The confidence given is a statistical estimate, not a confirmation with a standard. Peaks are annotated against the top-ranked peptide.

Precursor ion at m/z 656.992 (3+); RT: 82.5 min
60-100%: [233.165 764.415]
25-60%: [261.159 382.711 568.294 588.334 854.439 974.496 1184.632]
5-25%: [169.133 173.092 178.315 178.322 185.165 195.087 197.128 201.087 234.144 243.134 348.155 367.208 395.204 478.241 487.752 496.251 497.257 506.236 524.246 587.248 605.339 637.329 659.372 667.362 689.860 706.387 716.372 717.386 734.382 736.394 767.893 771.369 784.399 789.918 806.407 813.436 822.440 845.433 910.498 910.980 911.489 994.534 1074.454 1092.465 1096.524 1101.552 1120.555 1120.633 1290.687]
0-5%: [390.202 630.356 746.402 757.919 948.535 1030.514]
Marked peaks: a2 at 173.092, b2 at 201.087, b3 at 348.155, y8^2 at 382.711, y5 at 497.257, y6 at 568.294, internal-PM[+15.9949]GLGD at 587.248, y14-NH3^2 at 637.329, y7 at 667.362, y8 at 764.415, y16^2 at 767.893, y10 at 948.535, b11-H2O at 1074.454, b11 at 1092.465, y14 at 1290.687
Ranked matches: {"AEFSPM[+15.9949]GLGDAIPVAGAHGR": "99%"}
Modified residues: oxidation on M6; Share of listed intensity explained: 30%; Order not shown by the fragments: A1-E2, P5-M6, G7-D10, G16-R20

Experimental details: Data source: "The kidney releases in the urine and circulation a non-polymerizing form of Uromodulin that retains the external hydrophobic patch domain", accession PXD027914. Sample details: organism: Homo sapiens; method: Orbitrap Fusion Lumos, trypsin digest, EThcD. The sample was digested using trypsin. Dissociation method: HCD.